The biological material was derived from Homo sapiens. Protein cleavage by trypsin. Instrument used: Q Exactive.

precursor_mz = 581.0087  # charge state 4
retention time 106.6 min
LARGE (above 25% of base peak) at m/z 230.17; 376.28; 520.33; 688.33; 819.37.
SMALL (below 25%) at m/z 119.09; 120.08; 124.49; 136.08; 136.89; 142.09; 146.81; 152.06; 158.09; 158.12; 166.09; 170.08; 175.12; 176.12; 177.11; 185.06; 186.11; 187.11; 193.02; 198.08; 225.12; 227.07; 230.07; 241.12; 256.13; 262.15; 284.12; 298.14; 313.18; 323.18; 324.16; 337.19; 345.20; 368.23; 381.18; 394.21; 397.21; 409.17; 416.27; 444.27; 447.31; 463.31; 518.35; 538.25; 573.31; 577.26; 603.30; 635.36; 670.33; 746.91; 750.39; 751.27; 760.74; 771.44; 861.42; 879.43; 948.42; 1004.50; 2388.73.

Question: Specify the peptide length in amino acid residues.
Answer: Number of residues: 16.

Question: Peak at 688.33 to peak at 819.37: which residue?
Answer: The observed gap, 131.04, agrees with the residue mass of methionine (M), 131.04.

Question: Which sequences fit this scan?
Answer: [+229.1629]-DVEDMELS[+79.9663]DVEDDGSK[+229.1629] [secure, 99%]

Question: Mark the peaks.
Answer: 688.33 b4, 376.28 y1, 230.17 tag ion, 819.37 b5, 520.33 y3, 948.42 b6, 573.31 b3, 345.20 b1, 463.31 y2, 444.27 b2, 416.27 a2, 879.43 y6, 635.36 y4, 750.39 y5, 861.42 y6-18, 670.33 b4-18